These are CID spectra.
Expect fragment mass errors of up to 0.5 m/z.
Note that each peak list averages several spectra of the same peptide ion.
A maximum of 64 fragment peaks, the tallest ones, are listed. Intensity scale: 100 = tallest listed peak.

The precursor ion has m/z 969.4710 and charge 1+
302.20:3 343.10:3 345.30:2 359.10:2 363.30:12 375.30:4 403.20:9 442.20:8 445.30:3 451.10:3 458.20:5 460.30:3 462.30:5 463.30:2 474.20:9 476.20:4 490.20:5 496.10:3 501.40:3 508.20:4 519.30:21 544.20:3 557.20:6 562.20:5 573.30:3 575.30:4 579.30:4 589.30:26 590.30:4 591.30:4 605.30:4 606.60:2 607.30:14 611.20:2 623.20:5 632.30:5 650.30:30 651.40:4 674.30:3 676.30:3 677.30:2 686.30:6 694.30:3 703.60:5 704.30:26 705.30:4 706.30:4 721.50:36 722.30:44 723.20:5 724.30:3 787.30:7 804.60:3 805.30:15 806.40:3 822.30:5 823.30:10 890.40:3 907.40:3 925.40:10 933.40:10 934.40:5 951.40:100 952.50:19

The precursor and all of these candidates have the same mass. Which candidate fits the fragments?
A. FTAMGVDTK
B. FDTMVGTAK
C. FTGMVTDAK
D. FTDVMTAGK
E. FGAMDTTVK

A.

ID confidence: firm, 99%
Labelled peaks: prec-H2O (951.40); b7 (722.30); y7 (721.50); y6 (650.30); b6-H2O (589.30); b7-H2O (704.30); y5 (519.30); b8-H2O (805.30); b6 (607.30); y3 (363.30); b8 (823.30); b7 isotope (723.20); y6 isotope (651.40); b7-H2O isotope (705.30); b6-H2O isotope (590.30); b8-H2O isotope (806.40)